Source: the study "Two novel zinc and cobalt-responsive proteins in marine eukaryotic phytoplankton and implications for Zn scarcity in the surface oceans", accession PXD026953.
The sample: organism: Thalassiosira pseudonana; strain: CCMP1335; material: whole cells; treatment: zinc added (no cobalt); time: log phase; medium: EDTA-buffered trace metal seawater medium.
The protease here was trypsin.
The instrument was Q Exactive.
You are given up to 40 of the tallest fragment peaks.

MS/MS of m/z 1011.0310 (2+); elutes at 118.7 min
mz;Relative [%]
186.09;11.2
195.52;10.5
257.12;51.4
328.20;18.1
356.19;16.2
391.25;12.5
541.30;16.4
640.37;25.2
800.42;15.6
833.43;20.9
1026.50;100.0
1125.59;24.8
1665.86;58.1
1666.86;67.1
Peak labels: 800.42 y8, 1026.50 y10 +PE, 1125.59 y11 +V, 1665.86 y16, 833.43 y16++, 186.09 b3 +AGG, 257.12 b4 +A, 356.19 b5 +V, 328.20 a5, 541.30 internal PTTLQ, 640.37 internal PTTLQV, 1666.86 y16 isotope
Interpretation: AGGAVPTTLQVPEPDAEVAAK (90%)
PTMs: none
Formula: C88H145N23O31
Theoretical neutral mass: 2020.0477 Da
Mass error: -0.1 ppm
Share of listed intensity explained: 95%
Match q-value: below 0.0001
Source protein: Nitrate/nitrite transporter (NRT2, B5YNF5)
Protein positions: 461-481
Residues the ladder does not order: A1-G3, P6-Q10, P12-E13, P14-K21